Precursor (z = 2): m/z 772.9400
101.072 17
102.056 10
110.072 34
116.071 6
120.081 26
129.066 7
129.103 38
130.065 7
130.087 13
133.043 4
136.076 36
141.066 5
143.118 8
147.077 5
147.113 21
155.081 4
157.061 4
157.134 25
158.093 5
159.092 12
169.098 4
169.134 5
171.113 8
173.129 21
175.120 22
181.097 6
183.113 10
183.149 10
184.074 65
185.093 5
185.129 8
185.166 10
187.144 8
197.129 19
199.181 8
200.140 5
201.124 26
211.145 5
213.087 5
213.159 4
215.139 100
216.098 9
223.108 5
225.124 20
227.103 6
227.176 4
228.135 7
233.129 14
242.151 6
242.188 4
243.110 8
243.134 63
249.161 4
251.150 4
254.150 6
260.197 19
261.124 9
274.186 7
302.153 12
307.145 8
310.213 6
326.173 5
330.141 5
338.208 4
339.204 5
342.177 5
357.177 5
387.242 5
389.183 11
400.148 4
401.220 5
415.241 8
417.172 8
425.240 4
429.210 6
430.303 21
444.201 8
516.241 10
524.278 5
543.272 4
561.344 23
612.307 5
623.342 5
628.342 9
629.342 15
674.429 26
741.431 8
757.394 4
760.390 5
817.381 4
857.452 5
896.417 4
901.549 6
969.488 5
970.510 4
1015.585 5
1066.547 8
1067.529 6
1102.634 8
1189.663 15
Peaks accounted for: {"y1": 147.113, "y2": 260.197, "y4": 430.303, "y5": 561.344, "y6": 674.429, "y8": 901.549, "y10": 1102.634, "y11": 1189.663, "b2": 243.134, "y1-H2O": 129.103, "y1-NH3": 130.087, "y2-H2O": 242.188, "b2-H2O": 225.124, "b3-H2O": 338.208, "b4-H2O": 425.240, "a1": 102.056, "a2": 215.139, "internal IMG": 302.153, "internal SNQ": 330.141, "internal NQV": 342.177, "internal VIMG": 401.220, "internal IMGI": 415.241, "internal SSNQ": 417.172, "internal SNQV": 429.210, "imm Q": 101.072}
Suggested sequence: ELISSNQVIMGIIK
P(correct): 99%
Elemental formula: C68H121N17O21S
Precursor error: +0.7 ppm
Intensity explained: 40%
Bond coverage: 9 of 13
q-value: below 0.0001
Protein match: Uncharacterized protein (NCU04059, Q7RZF8)
Residues: 1744-1757
Precursor neutral mass: 1543.865 Da
Order taken from the database: E1-L2, S5-N6, Q7-V8, G11-I12

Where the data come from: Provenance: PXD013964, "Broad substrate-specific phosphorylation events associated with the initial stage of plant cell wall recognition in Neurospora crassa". The specimen is from Neurospora crassa. Sample conditions: strain: FGSC 2489; genotype: wild type; medium: Vogel's salts, pre-grown on 2% sucrose; treatment: D-galacturonic acid + L-rhamnose; dose: 1 mM each; time: 2 minute. Protease: trypsin. For these measurements the instrument was Q Exactive.